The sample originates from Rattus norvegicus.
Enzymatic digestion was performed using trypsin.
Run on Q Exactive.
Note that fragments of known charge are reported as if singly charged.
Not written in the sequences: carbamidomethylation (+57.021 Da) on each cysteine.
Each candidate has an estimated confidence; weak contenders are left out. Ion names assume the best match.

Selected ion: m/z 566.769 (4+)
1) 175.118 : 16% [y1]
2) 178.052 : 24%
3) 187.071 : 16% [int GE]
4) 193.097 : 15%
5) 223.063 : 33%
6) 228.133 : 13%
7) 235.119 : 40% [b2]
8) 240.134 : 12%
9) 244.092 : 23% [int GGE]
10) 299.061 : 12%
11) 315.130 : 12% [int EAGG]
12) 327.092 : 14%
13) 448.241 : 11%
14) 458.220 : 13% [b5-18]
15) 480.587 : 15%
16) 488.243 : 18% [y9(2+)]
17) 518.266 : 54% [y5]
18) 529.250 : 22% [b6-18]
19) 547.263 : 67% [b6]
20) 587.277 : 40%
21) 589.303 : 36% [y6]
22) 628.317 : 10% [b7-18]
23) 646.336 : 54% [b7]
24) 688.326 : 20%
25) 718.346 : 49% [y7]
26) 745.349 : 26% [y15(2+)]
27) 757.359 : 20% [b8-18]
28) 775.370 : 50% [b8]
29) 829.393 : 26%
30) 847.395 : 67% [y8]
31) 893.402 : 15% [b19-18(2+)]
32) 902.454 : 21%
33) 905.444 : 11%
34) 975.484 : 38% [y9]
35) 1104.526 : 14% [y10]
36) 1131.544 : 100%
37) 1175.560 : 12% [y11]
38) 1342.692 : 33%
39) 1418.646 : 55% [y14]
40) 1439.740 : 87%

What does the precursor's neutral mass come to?
(m/z − 1.00728) × 4 = 2263.047 Da.

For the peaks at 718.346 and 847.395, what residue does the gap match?
Spacing 129.049 -> glutamate (E), residue mass 129.043.

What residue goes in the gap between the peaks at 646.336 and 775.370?
Gap 129.034: glutamate (E), residue mass 129.043.

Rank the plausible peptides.
HPGPSAVEAGGEAEKEEAGAQSR - high, 99%

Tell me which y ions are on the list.
y1, y5, y6, y7, y8, y9, y10, y11, y14 and y15.

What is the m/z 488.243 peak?
At m/z 488.243 the ion is y9(2+), which denotes the last 9 residues (KEEAGAQSR), charge 2+.

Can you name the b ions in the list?
b2, b6, b7 and b8.